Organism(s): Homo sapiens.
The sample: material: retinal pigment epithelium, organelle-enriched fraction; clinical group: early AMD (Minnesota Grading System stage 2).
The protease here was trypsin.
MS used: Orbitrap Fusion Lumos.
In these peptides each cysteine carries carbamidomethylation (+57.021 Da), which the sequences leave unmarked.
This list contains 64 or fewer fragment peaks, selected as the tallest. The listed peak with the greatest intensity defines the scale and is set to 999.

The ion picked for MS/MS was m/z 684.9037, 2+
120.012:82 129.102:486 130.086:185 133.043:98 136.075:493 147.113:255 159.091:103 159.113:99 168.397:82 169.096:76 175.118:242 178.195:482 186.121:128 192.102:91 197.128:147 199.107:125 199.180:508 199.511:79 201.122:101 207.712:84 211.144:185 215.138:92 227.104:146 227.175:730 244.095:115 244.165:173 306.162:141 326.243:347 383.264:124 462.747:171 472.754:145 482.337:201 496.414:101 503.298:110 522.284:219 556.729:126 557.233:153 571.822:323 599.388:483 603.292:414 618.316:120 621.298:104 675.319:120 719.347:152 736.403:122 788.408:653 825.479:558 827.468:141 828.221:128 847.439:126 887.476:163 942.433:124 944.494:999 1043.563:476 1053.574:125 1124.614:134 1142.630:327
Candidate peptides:
- LIVVGVGKPAEMR	99%
Modifications: none; Formula: C61H109N17O16S; Share of listed intensity explained: 47%; Protein match: Neurobeachin-like protein 1 (NBEAL1, Q6ZS30); Species: Homo sapiens
Ion assignments:
120.012 82 ?
129.102 486 ?
130.086 185 ?
133.043 98 ?
136.075 493 ?
147.113 255 ?
159.091 103 ?
159.113 99 ?
168.397 82 ?
169.096 76 PA internal
175.118 242 y1
178.195 482 ?
186.121 128 ?
192.102 91 ?
197.128 147 ?
199.107 125 ?
199.180 508 a2
199.511 79 ?
201.122 101 ?
207.712 84 ?
211.144 185 ?
215.138 92 ?
227.104 146 ?
227.175 730 b2
244.095 115 ?
244.165 173 ?
306.162 141 y2
326.243 347 b3
383.264 124 ?
462.747 171 ?
472.754 145 y9^2
482.337 201 b5
496.414 101 ?
503.298 110 ?
522.284 219 y10^2
556.729 126 ?
557.233 153 ?
571.822 323 y11^2
599.388 483 ?
603.292 414 y5
618.316 120 ?
621.298 104 ?
675.319 120 ?
719.347 152 ?
736.403 122 ?
788.408 653 y7
825.479 558 ?
827.468 141 ?
828.221 128 ?
847.439 126 ?
887.476 163 y8
942.433 124 ?
944.494 999 y9
1043.563 476 y10
1053.574 125 ?
1124.614 134 y11-18
1142.630 327 y11